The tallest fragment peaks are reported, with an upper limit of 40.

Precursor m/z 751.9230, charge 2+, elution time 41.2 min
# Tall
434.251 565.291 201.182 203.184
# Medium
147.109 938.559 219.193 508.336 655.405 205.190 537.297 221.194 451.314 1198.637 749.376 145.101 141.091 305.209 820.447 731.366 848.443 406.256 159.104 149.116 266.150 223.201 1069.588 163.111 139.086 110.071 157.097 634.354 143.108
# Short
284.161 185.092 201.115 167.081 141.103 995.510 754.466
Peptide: (+304.21)-EMPSVFGK(+304.21) (near certain)
Theoretical neutral mass: 1501.8424 Da | Precursor mass error: -7.3 ppm | Explained intensity: 59% | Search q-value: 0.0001 | Observed mass: 1501.831 Da | Residues whose order the peaks leave open: P3-S4
Peak annotations: 157.097 [int. PS-CO], 167.081 [int. PS-H2O], 185.092 [int. PS], 266.150 [int. PSV-H2O], 284.161 [int. PSV], 305.209 [intact tag], 406.256 [a(1)], 434.251 [b(1)], 451.314 [y(1)], 508.336 [y(2)], 537.297 [a(2)], 565.291 [b(2)], 634.354 [a(3)], 655.405 [y(3)], 731.366 [b(4)-H2O], 749.376 [b(4)], 754.466 [y(4)], 820.447 [a(5)], 848.443 [b(5)], 938.559 [y(6)], 995.510 [b(6)], 1069.588 [y(7)]

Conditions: Organism(s): Capra hircus. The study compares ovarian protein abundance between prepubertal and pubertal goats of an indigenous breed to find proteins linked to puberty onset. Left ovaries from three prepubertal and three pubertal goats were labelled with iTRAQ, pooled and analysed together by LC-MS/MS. Experimental condition: strain: Anhui white goat; material: ovary; itraq mix: prepubertal and pubertal ovaries. Proteins were subjected to digestion with trypsin. Spectra were acquired on Q Exactive HF.